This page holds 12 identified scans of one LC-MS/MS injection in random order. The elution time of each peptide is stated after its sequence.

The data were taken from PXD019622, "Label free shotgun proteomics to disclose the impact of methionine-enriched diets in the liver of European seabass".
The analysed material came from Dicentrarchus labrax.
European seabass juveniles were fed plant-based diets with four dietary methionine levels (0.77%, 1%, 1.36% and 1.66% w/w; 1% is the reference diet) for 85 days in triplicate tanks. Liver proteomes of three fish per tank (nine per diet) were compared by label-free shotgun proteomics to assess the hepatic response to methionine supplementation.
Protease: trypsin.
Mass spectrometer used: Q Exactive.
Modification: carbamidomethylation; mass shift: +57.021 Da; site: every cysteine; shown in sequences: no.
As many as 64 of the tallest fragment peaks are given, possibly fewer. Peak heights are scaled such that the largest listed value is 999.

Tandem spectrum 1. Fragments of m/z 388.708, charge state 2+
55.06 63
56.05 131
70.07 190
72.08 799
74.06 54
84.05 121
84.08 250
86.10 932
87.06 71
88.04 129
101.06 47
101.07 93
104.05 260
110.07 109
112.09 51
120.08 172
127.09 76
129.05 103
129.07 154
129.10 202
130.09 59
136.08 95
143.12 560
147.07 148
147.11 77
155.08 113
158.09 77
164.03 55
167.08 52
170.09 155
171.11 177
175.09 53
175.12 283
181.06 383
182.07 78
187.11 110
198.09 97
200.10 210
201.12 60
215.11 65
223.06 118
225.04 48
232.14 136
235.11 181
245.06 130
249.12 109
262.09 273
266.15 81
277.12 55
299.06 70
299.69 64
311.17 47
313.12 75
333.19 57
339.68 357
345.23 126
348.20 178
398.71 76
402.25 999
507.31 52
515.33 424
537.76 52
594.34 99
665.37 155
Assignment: NM(+15.99)IGLGR
Reliability: 99%
Peak assignments: L/I immonium (86.10) | a1 (87.06) | M immonium (104.05) | R-NH3 immonium (112.09) | y1-NH3 (158.09) | y1 (175.12) | b2-CH4SO (198.09) | y2-NH3 (215.11) | y2 (232.14) | b2-NH3 (245.06) | b2 (262.09) | b3-CH4SO (311.17) | y3 (345.23) | y4 (402.25) | y5 (515.33)
Elution time: 27.5 minutes

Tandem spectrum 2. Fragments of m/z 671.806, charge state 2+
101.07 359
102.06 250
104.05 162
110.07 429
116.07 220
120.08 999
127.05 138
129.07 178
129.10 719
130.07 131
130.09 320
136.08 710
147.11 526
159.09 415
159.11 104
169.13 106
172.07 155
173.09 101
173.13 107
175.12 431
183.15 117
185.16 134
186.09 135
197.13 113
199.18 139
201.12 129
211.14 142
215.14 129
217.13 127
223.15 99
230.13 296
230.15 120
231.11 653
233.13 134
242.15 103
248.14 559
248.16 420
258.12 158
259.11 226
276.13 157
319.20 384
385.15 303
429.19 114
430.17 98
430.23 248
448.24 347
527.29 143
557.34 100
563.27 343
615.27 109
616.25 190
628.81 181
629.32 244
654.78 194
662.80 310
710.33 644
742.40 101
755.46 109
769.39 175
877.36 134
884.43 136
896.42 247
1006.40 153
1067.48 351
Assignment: QFGNWFDEATK
Reliability: 99%
Peak assignments: a1 (101.07) | E immonium (102.06) | F immonium (120.08) | y1-H2O (129.10) | y1-NH3 (130.09) | y1 (147.11) | W immonium (159.09) | int GN (172.07) | int AT (173.09) | y2-H2O (230.15) | a2 (248.14) | y2 (248.16) | b2-H2O (258.12) | b2-NH3 (259.11) | b2 (276.13) | y3 (319.20) | b4-H2O (429.19) | b4-NH3 (430.17) | y4-H2O (430.23) | y4 (448.24) | y5 (563.27) | b5-H2O (615.27) | b5-NH3 (616.25) | precursor-H2O++ (662.80) | y6 (710.33) | b7-H2O (877.36) | y7 (896.42) | b8-H2O (1006.40) | y9 (1067.48)
Elution time: 99.5 minutes

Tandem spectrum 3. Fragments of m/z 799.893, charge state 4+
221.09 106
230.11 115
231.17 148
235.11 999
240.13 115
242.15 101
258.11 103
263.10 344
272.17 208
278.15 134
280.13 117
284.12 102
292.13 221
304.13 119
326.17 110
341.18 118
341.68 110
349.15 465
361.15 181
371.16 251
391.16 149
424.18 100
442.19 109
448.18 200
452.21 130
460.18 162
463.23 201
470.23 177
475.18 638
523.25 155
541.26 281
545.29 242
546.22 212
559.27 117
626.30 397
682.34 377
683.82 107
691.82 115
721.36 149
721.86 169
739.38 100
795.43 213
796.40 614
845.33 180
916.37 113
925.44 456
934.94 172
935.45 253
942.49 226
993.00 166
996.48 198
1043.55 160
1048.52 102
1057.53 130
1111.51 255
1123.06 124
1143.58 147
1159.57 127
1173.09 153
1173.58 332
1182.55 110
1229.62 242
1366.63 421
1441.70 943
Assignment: DFQGYQITMQTGSVAKPDWTFLHCLPR
Reliability: 90%
Peak assignments: a2 (235.11) | b2 (263.10) | y2 (272.17) | int KPD (341.18) | y5++ (341.68) | int QGY (349.15) | int TMQ (361.15) | b3 (391.16) | b4 (448.18) | y4 (545.29) | y5 (682.34) | y11++ (721.36) | y11++ 13C (721.86) | y6 (795.43) | y7 (942.49) | y17++ (993.00) | y8 (1043.55) | y18-NH3++ (1048.52) | y20++ (1173.09) | y20++ 13C (1173.58) | y9 (1229.62) | y11 (1441.70)
Elution time: 126.2 minutes

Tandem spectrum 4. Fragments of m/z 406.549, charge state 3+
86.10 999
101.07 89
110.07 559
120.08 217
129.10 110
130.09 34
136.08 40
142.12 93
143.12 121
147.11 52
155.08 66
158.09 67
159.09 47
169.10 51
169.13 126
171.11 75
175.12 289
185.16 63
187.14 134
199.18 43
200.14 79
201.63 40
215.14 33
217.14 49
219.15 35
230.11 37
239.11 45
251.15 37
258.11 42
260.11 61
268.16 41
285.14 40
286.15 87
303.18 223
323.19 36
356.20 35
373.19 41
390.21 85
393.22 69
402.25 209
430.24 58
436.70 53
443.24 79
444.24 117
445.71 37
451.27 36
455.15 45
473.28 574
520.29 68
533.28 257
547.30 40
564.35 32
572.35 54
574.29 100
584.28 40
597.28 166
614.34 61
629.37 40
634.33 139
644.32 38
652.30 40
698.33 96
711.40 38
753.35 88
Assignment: LMQESGVAVQR
Reliability: 99%
Peak assignments: L/I immonium (86.10) | Q immonium (101.07) | y1-NH3 (158.09) | y1 (175.12) | y3++ (201.63) | a2 (217.14) | y2-NH3 (286.15) | y2 (303.18) | b3 (373.19) | y3 (402.25) | y4 (473.28) | y5 (572.35) | y6 (629.37)
Elution time: 32.9 minutes

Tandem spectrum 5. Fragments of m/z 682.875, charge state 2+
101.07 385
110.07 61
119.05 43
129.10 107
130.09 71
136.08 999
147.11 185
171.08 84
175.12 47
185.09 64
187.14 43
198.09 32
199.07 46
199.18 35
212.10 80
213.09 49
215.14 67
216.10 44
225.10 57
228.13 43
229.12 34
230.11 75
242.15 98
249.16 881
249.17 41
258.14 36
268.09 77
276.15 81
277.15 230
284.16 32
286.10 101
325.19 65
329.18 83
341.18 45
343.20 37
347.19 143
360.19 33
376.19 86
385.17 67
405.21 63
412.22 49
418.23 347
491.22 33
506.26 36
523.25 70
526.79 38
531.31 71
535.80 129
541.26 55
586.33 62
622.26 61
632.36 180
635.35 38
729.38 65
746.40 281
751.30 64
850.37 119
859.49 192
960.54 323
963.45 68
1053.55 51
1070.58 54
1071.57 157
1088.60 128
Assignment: YLQTLNTIAAEK
Reliability: 99%
Peak assignments: Q immonium (101.07) | y1-H2O (129.10) | y1-NH3 (130.09) | Y immonium (136.08) | y1 (147.11) | int TL-CO (187.14) | int NT-H2O (198.09) | int QT-H2O (212.10) | int TL (215.14) | int NT (216.10) | int LN (228.13) | int QT (230.11) | int LQ (242.15) | a2 (249.16) | y2-H2O (258.14) | y2 (276.15) | b2 (277.15) | int LQT-H2O (325.19) | y3-H2O (329.18) | int LQT (343.20) | y3 (347.19) | b3 (405.21) | y4 (418.23) | b4 (506.26) | y5 (531.31) | y10-H2O++ (535.80) | y6 (632.36) | y7-NH3 (729.38) | y7 (746.40) | y8 (859.49) | y9 (960.54) | y10-H2O (1070.58) | y10 (1088.60)
Elution time: 66.5 minutes

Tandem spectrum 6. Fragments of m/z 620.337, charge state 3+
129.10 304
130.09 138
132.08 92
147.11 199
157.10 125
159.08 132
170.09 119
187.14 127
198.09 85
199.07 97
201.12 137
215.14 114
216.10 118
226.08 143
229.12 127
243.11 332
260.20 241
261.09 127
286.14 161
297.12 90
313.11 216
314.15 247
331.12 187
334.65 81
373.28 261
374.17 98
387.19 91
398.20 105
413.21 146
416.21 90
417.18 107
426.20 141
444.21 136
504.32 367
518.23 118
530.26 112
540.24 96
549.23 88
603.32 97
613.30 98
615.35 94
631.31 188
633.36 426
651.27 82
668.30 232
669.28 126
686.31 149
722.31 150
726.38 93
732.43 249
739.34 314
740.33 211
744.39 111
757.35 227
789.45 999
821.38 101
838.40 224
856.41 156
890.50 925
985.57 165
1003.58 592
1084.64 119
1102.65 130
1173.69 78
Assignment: GGTDINQAVLTGVEMLLK
Reliability: 99%
Peak assignments: y1-H2O (129.10) | y1-NH3 (130.09) | y1 (147.11) | int GV (157.10) | int GT (159.08) | y3++ (187.14) | b3-H2O (198.09) | int DI-CO (201.12) | int LT (215.14) | b3 (216.10) | int DI (229.12) | int NQ (243.11) | y2 (260.20) | int EM (261.09) | int GVE (286.14) | b4-H2O (313.11) | int NQA (314.15) | b4 (331.12) | y3 (373.28) | int EML (374.17) | int GTDI (387.19) | int NQAV (413.21) | a5 (416.21) | int GVEM (417.18) | b5-H2O (426.20) | b5 (444.21) | y4 (504.32) | b6-H2O (540.24) | y5-H2O (615.35) | y5 (633.36) | b7-H2O (668.30) | b7-NH3 (669.28) | b7 (686.31) | y6 (732.43) | b8-H2O (739.34) | b8-NH3 (740.33) | b8 (757.35) | y7 (789.45) | b9-H2O (838.40) | b9 (856.41) | y8 (890.50) | y9-H2O (985.57) | y9 (1003.58) | y10-H2O (1084.64) | y10 (1102.65) | y11 (1173.69)
Elution time: 148.3 minutes

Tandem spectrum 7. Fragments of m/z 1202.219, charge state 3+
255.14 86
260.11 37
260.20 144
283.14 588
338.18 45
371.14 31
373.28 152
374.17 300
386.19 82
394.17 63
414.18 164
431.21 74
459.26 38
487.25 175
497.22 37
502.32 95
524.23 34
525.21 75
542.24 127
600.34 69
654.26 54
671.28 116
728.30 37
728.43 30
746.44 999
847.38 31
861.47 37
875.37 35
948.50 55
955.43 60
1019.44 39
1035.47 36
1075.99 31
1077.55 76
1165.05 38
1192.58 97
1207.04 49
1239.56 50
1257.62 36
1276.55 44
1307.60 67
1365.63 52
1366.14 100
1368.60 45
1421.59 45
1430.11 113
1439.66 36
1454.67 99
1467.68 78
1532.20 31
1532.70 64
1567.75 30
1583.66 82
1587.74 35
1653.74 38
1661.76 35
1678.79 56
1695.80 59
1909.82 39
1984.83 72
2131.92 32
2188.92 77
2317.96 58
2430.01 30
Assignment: PGQMQEGFGCAITNRFDQLFDDESDPFELLK
Reliability: 99%
Peak assignments: a3 (255.14) | int QM (260.11) | y2 (260.20) | b3 (283.14) | y3 (373.28) | int PFE (374.17) | a4 (386.19) | b4 (414.18) | int PFEL (487.25) | y4 (502.32) | b5-H2O (524.23) | b5-NH3 (525.21) | b5 (542.24) | int PFELL (600.34) | b6-NH3 (654.26) | b6 (671.28) | b7 (728.30) | y6-H2O (728.43) | y6 (746.44) | a8 (847.38) | y7 (861.47) | b8 (875.37) | y8 (948.50) | b17++ (955.43) | b18++ (1019.44) | b19++ (1075.99) | y9 (1077.55) | y19++ (1165.05) | y10 (1192.58) | b21++ (1207.04) | b12 (1276.55) | y11 (1307.60) | y23++ (1365.63) | y23++ 13C (1366.14) | b25-NH3++ (1421.59) | b25++ (1430.11) | y12 (1454.67) | y25++ (1467.68) | y26++ (1532.20) | y26++ 13C (1532.70) | y13 (1567.75) | y28++ (1661.76) | y14-NH3 (1678.79) | y14 (1695.80) | b17 (1909.82)
Elution time: 146.3 minutes

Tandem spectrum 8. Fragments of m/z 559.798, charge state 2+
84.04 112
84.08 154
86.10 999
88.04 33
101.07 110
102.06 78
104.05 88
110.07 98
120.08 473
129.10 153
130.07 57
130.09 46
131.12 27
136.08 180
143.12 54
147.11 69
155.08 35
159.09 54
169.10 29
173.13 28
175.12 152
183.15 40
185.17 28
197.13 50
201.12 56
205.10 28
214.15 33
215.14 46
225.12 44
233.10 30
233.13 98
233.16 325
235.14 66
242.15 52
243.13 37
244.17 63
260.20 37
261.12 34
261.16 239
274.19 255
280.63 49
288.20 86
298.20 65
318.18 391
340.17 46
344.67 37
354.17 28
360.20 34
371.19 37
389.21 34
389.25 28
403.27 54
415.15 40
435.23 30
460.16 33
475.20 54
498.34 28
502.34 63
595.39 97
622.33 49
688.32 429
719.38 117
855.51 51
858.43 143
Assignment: LFGLPSDDVR
Reliability: 98%
Peak assignments: L/I immonium (86.10) | D immonium (88.04) | F immonium (120.08) | y1 (175.12) | int FG (205.10) | a2 (233.16) | b2 (261.16) | y2 (274.19) | b3 (318.18) | y6++ (344.67) | y3 (389.21) | int PSDD (415.15) | y6 (688.32) | y8 (858.43)
Elution time: 93.3 minutes

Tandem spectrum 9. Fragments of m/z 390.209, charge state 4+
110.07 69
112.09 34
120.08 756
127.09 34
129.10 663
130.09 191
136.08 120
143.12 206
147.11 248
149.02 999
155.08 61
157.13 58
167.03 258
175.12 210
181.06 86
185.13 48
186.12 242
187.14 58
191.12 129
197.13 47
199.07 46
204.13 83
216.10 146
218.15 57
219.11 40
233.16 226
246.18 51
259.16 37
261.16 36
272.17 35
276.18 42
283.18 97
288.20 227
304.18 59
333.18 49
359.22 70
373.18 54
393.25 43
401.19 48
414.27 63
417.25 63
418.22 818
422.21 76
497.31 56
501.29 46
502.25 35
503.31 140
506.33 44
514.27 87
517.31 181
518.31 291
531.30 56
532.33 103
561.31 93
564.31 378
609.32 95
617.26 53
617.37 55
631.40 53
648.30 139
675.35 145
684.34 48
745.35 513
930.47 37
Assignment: RFNLPGKPPESMGK
Reliability: 99%
Peak assignments: R-NH3 immonium (112.09) | F immonium (120.08) | y1-H2O (129.10) | y1-NH3 (130.09) | y1 (147.11) | y2-H2O (186.12) | y2 (204.13) | a2 (276.18) | int PGK (283.18) | b2 (304.18) | y7++ (373.18) | b3-NH3 (401.19) | b3 (418.22) | y4 (422.21) | a4 (503.31) | y10++ (514.27) | b4 (531.30) | y6 (648.30) | y7 (745.35) | y9 (930.47)
Elution time: 37.6 minutes

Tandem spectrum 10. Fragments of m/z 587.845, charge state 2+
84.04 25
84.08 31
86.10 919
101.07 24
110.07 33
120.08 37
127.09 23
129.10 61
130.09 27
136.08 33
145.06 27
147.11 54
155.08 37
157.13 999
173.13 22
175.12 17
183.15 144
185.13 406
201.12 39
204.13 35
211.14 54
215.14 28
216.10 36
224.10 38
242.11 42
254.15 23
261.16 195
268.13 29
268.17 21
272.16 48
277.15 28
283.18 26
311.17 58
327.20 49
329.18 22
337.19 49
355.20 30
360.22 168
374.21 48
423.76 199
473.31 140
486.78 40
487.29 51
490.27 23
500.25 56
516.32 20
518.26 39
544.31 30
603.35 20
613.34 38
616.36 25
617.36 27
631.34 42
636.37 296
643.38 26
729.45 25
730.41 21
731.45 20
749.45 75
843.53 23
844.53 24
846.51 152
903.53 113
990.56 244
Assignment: ALSGPIYLVGGK
Reliability: 99%
Peak assignments: K-NH3 immonium (84.08) | L/I immonium (86.10) | int GP-CO (127.09) | y1-H2O (129.10) | y1-NH3 (130.09) | Y immonium (136.08) | int SG (145.06) | y1 (147.11) | int GP (155.08) | a2 (157.13) | int LS-CO (173.13) | int PI-CO (183.15) | b2 (185.13) | int LS (201.12) | y2 (204.13) | int PI (211.14) | int SGP-H2O (224.10) | int SGP (242.11) | b3-H2O (254.15) | y3 (261.16) | int GPI (268.17) | b3 (272.16) | int IY (277.15) | b4-H2O (311.17) | int LVGG (327.20) | b4 (329.18) | int LSGP (355.20) | y4 (360.22) | int PIY (374.21) | y8++ (423.76) | y5 (473.31) | y10-H2O++ (486.78) | int PIYL (487.29) | y6 (636.37) | int PIYLVG (643.38) | y7 (749.45) | y8 (846.51) | y9 (903.53) | y10 (990.56)
Elution time: 83.6 minutes

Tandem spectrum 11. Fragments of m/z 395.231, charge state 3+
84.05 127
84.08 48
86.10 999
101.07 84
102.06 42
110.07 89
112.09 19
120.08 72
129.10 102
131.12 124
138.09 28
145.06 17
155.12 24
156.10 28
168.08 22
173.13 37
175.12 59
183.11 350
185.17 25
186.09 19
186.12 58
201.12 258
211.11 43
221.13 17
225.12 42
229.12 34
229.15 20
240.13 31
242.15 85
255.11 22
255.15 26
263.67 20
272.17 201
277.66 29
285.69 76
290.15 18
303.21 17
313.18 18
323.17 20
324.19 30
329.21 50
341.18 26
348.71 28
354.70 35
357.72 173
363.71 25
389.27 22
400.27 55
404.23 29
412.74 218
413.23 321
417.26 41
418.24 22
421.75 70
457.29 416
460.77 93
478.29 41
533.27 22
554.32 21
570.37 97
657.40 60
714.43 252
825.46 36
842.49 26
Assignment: EVLQGSLGKPR
Reliability: 99%
Peak assignments: E-H2O immonium (84.05) | K-NH3 immonium (84.08) | L/I immonium (86.10) | Q immonium (101.07) | a1 (102.06) | R-NH3 immonium (112.09) | int GS (145.06) | y1 (175.12) | int QG (186.09) | int GK (186.12) | a2 (201.12) | b2-H2O (211.11) | b2 (229.12) | y4++ (229.15) | int LQ (242.15) | y2-NH3 (255.15) | y2 (272.17) | y5++ (285.69) | b3-H2O (324.19) | y6++ (329.21) | y7-H2O++ (348.71) | y7++ (357.72) | y3 (400.27) | y8-H2O++ (412.74) | y8-NH3++ (413.23) | y8++ (421.75) | y4 (457.29) | y9++ (478.29) | y5 (570.37) | y6 (657.40) | y7 (714.43) | y8-NH3 (825.46) | y8 (842.49)
Further peaks fit a co-eluting peptide: RLFHATFATDDRK, charge 4, m/z 395.21; its peaks: y2 (303.21) | b3 (417.26) | y3 (418.24) | y4 (533.27) | b4 (554.32)
Elution time: 25.8 minutes

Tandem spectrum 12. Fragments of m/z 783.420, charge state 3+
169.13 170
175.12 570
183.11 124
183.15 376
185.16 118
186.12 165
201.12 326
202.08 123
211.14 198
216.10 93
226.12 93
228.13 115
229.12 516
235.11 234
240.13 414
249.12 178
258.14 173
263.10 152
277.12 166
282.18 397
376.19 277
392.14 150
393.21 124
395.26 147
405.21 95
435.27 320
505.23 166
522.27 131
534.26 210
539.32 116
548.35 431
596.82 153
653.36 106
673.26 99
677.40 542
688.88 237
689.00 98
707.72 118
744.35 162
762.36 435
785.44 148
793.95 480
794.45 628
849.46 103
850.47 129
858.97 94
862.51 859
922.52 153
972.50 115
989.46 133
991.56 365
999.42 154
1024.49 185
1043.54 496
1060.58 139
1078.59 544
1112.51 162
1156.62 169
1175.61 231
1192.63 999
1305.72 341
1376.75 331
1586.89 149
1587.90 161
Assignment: IDFEKEPIAINSEGKEIFLR
Reliability: 99%
Peak assignments: y1 (175.12) | int PI-CO (183.15) | int GK (186.12) | a2 (201.12) | int NS (202.08) | int PI (211.14) | int IN (228.13) | b2 (229.12) | int DF-CO (235.11) | int EK-H2O (240.13) | int FE-CO (249.12) | int EK (258.14) | int DF (263.10) | int FE (277.12) | int PIA (282.18) | b3 (376.19) | int DFE (392.14) | int PIAI (395.26) | int FEK (405.21) | y3 (435.27) | b4 (505.23) | b9++ (522.27) | int FEKE (534.26) | y4 (548.35) | y10++ (596.82) | y11++ (653.36) | y5 (677.40) | y12++ (688.88) | b6-H2O (744.35) | b6 (762.36) | y14++ (793.95) | y14++ 13C (794.45) | y15-H2O++ (849.46) | y7 (862.51) | y16++ (922.52) | b8 (972.50) | y8 (991.56) | b9 (1043.54) | y18++ (1060.58) | y9 (1078.59) | b10 (1156.62) | y10-NH3 (1175.61) | y10 (1192.63) | y11 (1305.72) | y12 (1376.75) | y14 (1586.89) | y14 13C (1587.90)
Elution time: 96.0 minutes